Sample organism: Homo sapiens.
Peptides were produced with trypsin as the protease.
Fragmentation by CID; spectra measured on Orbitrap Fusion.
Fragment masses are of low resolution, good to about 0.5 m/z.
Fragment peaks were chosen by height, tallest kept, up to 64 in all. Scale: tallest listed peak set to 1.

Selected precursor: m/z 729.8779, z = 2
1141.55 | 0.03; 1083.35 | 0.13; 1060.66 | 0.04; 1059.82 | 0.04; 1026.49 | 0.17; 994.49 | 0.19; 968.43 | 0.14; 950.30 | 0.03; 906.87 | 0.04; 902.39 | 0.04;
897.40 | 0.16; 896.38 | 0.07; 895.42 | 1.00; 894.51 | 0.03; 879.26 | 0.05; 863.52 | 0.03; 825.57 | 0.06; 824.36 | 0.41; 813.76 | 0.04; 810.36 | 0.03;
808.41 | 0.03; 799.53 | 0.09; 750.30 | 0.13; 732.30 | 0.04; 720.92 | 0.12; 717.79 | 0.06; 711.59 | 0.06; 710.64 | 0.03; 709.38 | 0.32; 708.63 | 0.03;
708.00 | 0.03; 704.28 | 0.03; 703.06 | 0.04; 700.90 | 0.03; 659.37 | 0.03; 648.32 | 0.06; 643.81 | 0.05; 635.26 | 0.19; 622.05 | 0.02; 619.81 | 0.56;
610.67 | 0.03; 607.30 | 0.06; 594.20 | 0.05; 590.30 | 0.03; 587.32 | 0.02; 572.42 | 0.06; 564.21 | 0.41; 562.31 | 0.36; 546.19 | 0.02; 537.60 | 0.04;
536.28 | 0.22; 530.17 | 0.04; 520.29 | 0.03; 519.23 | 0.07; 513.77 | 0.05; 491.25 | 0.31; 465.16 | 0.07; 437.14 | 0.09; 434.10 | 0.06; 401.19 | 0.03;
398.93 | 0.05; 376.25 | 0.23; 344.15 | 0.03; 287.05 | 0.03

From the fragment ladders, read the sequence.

A precursor at m/z 729.8779 with charge 2+ means a neutral mass of 1457.741 Da.

y ladder (C-terminus first), start = water + proton (19.018):
y1 376.25: +357.23 = K(+229.16)
y2 491.25: +115.00 = D
y3 562.31: +71.06 = A
y4 709.38: +147.07 = F
y5 824.36: +114.98 = D
y6 895.42: +71.06 = A
y7 994.49: +99.07 = V
y8 1141.55: +147.06 = F
Going from the last y ion to the whole peptide (MH+): 317.20 = a gap that fits M + W (order open)

b fragments, read from the N-terminus, starting with one proton (1.007):
b? 465.16: +464.15 = residues not identified by this step
b? 564.21: +99.05 = V
b? 635.26: +71.05 = A
b? 750.30: +115.04 = D
b? 897.40: +147.10 = F
b? 968.43: +71.03 = A
b? 1083.35: +114.92 = D
Subtracting water and the last b ion from MH+: 357.39 = K(+229.16)

What the steps support is {317.20}FVADFADK[TMT6plex]; they leave the rest open.

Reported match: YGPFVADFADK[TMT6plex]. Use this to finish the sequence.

YGP weighs 317.138, for the gap of 317.20.
Whole peptide: calculated 1457.739 Da, measured 1457.741.

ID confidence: 0.99
What each peak is:
- 376.25: y1+
- 437.14: a4+
- 465.16: b4+
- 491.25: y2+
- 536.28: a5+
- 546.19: b5-H2O+
- 562.31: y3+
- 564.21: b5+
- 607.30: a6+
- 619.81: y9++
- 635.26: b6+
- 648.32: y10++
- 709.38: y4+
- 720.92: p-H2O++
- 732.30: b7-H2O+
- 750.30: b7+
- 824.36: y5+
- 879.26: b8-H2O+
- 895.42: y6+
- 896.38: y6+ M+1
- 897.40: b8+
- 950.30: b9-H2O+
- 968.43: b9+
- 994.49: y7+
- 1083.35: b10+
- 1141.55: y8+